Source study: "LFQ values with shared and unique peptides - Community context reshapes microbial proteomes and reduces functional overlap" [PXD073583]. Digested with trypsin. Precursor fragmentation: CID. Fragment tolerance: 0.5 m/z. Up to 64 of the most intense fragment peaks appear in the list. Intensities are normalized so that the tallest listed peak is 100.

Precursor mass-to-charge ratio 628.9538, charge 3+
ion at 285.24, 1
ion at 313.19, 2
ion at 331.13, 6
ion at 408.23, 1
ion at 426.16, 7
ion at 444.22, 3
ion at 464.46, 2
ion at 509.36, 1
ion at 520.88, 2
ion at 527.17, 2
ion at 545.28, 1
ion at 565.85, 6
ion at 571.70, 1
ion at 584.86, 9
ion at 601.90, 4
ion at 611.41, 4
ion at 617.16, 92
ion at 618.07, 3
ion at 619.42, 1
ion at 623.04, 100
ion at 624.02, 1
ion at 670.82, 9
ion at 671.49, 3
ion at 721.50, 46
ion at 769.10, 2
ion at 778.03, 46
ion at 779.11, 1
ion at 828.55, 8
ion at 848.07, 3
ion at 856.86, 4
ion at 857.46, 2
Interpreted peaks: precursor-H2O+++ 623.04, y12++ 721.50, y13++ 778.03, y16-H2O+++ 584.86, y11++ 670.82, y14++ 828.55, b5-H2O 426.16, b4 331.13, y15++ 856.86, b5 444.22, y15-H2O++ 848.07, y13-H2O++ 769.10, b4-H2O 313.19
Interpretation: DGGTLTSNVIDMHSM[Oxidation]YK - 0.55; else DGGTLTSNVIDM[Oxidation]HSMYK - 0.45
The peaks do not settle the modification site.
Protein match: Putative endopeptidase (SAMN02745229_03745, A0A1M6EM26) | Protein's organism: Butyrivibrio fibrisolvens | Precursor neutral mass: 1883.840 Da